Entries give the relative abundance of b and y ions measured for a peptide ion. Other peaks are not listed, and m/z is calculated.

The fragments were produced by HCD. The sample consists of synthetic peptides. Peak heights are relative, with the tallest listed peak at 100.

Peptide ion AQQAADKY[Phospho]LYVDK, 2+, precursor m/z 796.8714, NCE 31
m=147.11 i=35.0 y1
m=200.10 i=63.0 b2
m=262.14 i=100.0 y2
m=328.16 i=37.0 b3
m=361.21 i=36.0 y3
m=399.20 i=23.0 b4
m=470.24 i=7.0 b5
m=478.70 i=9.0 b8²⁺
m=504.74 i=1.0 y7²⁺
m=524.27 i=24.0 y4
m=535.24 i=5.0 b9²⁺
m=562.26 i=1.0 y8²⁺
m=585.26 i=8.0 b6
m=597.78 i=5.0 y9²⁺
m=616.77 i=2.0 b10²⁺
m=633.29 i=11.0 y10²⁺
m=637.36 i=11.0 y5
m=697.32 i=11.0 y11²⁺
m=713.36 i=5.0 b7
m=723.82 i=1.0 b12²⁺
m=761.35 i=1.0 y12²⁺
m=880.39 i=14.0 y6
m=956.39 i=23.0 b8
m=1008.48 i=19.0 y7
m=1069.47 i=33.0 b9
m=1123.51 i=30.0 y8
m=1194.54 i=37.0 y9
m=1232.53 i=24.0 b10
m=1265.58 i=36.0 y10
m=1331.60 i=19.0 b11
m=1393.64 i=2.0 y11
m=1446.63 i=15.0 b12

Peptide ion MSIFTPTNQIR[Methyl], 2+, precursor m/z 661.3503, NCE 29
m=189.13 i=4.0 y1
m=219.08 i=11.0 b2
m=302.22 i=2.0 y2
m=332.16 i=11.0 b3
m=371.71 i=11.0 y6²⁺
m=422.24 i=6.0 y7²⁺
m=479.23 i=2.0 b4
m=580.28 i=2.0 b5
m=645.37 i=3.0 y5
m=742.42 i=100.0 y6
m=843.47 i=45.0 y7
m=990.54 i=50.0 y8
m=1103.62 i=5.0 y9
m=1190.65 i=4.0 y10

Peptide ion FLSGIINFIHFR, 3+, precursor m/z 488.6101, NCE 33
m=175.12 i=18.0 y1
m=230.13 i=2.0 y3²⁺
m=261.16 i=26.0 b2
m=286.67 i=2.0 y4²⁺
m=322.19 i=26.0 y2
m=348.19 i=2.0 b3
m=360.20 i=5.0 y5²⁺
m=405.21 i=1.0 b4
m=417.22 i=12.0 y6²⁺
m=459.25 i=55.0 y3
m=473.77 i=23.0 y7²⁺
m=518.30 i=1.0 b5
m=530.31 i=5.0 y8²⁺
m=558.82 i=6.0 y9²⁺
m=572.33 i=42.0 y4
m=602.34 i=18.0 y10²⁺
m=658.88 i=1.0 y11²⁺
m=719.40 i=45.0 y5
m=833.44 i=100.0 y6
m=946.53 i=49.0 y7
m=1059.61 i=1.0 y8
m=1116.63 i=3.0 y9
m=1203.66 i=1.0 y10

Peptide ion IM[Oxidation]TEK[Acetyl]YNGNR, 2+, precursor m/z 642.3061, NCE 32
m=175.12 i=8.0 y1
m=261.13 i=28.0 b2
m=289.16 i=3.0 y2
m=346.18 i=13.0 y3
m=362.17 i=9.0 b3
m=397.20 i=5.0 y6²⁺
m=460.23 i=22.0 y4
m=491.22 i=3.0 b4
m=512.25 i=3.0 y8²⁺
m=585.76 i=9.0 y9²⁺
m=623.29 i=42.0 y5
m=661.32 i=2.0 b5
m=793.40 i=36.0 y6
m=922.44 i=25.0 y7
m=1023.49 i=100.0 y8
m=1170.52 i=5.0 y9